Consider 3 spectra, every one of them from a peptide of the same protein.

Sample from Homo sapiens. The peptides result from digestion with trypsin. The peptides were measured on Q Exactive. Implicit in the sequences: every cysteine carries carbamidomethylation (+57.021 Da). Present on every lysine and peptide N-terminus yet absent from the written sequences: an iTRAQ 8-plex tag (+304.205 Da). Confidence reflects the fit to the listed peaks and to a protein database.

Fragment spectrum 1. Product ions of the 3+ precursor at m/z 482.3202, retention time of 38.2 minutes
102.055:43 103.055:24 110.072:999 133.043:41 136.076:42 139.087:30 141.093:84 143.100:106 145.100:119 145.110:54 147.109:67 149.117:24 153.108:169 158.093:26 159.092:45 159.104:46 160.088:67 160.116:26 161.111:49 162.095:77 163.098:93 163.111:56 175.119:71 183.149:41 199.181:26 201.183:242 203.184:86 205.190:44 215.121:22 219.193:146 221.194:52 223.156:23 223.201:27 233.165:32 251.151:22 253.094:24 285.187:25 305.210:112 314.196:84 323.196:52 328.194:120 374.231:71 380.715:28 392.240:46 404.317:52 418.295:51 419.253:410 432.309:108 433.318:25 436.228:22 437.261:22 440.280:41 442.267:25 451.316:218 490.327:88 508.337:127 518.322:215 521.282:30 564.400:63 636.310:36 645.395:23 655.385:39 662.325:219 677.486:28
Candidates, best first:
#1 NVHILLK, probability 95%
Fragment annotation: 110.072 is imm. H | 305.210 is intact tag | 328.194 is b(3)++ | 419.253 is b(1) | 451.316 is y(1) | 490.327 is a(2) | 518.322 is b(2) | 564.400 is y(2) | 655.385 is b(3) | 677.486 is y(3)

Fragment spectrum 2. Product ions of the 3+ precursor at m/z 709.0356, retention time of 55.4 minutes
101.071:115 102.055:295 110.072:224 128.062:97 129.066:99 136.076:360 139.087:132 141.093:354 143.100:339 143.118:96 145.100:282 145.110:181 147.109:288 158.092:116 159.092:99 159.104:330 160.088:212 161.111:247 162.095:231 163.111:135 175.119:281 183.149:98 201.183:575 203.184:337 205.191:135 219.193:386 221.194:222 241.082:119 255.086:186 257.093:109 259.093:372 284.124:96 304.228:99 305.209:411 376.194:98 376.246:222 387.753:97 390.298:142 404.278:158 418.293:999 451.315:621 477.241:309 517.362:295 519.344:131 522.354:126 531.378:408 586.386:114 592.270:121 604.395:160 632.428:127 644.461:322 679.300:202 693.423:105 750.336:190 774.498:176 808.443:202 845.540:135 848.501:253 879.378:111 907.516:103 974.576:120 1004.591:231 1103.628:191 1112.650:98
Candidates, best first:
#1 LTLSEVGLEEASDTGSGR, probability 99%
Fragment annotation: 102.055 is imm. E | 158.092 is y(1)-NH3 | 160.088 is y(3)++ | 175.119 is y(1) | 376.194 is y(4) | 390.298 is a(1) | 418.293 is b(1) | 477.241 is y(5) | 519.344 is b(2) | 592.270 is y(6) | 632.428 is b(3) | 679.300 is y(7) | 750.336 is y(8) | 848.501 is b(5) | 879.378 is y(9) | 1004.591 is b(7)
Further peaks fit a co-eluting peptide: LVSIGAEEIVDGNAK, charge 3, m/z 708.41; its peaks: 451.315 is y(1) | 517.362 is b(2) | 522.354 is y(2) | 604.395 is b(3) | 693.423 is y(4) | 774.498 is b(5) | 808.443 is y(5) | 845.540 is b(6) | 907.516 is y(6) | 974.576 is b(7) | 1103.628 is b(8)

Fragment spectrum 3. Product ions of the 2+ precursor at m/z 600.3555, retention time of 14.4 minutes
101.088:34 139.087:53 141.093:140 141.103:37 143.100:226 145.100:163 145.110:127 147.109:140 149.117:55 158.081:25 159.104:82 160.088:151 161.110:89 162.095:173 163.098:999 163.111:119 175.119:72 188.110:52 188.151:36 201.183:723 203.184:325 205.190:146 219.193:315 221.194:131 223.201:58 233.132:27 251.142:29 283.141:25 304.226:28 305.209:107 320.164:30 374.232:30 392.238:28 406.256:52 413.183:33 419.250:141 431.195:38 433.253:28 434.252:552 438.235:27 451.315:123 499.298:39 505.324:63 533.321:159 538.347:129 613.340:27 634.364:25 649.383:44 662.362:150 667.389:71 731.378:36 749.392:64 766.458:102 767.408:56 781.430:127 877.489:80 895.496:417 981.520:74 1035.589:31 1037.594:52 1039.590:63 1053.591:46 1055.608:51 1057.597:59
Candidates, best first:
#1 EVELHLR, probability 85%
Fragment annotation: 175.119 is y(1) | 406.256 is a(1) | 434.252 is b(1) | 505.324 is a(2) | 533.321 is b(2) | 538.347 is y(4) | 634.364 is a(3) | 649.383 is y(5)-H2O | 662.362 is b(3) | 667.389 is y(5) | 766.458 is y(6)

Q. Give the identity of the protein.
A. Laminin subunit alpha-3 (LAMA3, Q16787).